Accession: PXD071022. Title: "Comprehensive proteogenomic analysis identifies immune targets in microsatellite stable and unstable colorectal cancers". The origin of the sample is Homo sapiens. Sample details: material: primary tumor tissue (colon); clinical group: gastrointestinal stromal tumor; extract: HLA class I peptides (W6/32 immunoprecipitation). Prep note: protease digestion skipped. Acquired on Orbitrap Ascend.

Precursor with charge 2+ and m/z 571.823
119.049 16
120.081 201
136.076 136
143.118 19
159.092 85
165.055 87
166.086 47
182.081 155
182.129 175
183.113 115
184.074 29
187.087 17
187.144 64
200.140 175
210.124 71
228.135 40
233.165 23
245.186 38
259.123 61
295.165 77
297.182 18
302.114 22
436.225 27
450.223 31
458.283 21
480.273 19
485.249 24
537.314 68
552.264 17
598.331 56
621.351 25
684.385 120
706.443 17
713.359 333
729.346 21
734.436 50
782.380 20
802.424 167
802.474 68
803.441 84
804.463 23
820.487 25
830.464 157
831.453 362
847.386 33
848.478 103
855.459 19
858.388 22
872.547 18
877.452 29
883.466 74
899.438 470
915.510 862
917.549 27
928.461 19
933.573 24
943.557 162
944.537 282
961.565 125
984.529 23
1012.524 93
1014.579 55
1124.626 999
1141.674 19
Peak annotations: y1 +Y = 182.081 | y2 +L = 295.165 | y6 = 802.424 | y7 +L = 915.510 | y8 +V = 1014.579 | b2 +QV = 228.135 | b7 = 848.478 | b8 +L = 961.565 | b2-H2O = 210.124 | b5-NH3 = 537.314 | b6-NH3 = 684.385 | b7-H2O = 830.464 | b7-NH3 = 831.453 | b8-H2O = 943.557 | b8-NH3 = 944.537 | a2 = 200.140 | a7 = 820.487 | a8 = 933.573 | immonium F = 120.081 | immonium Y = 136.076
Putative peptide: QVLGRFFLY (99%)
Modified residues: none
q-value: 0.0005
Taxon: Homo sapiens
Order taken from the database: G4-F7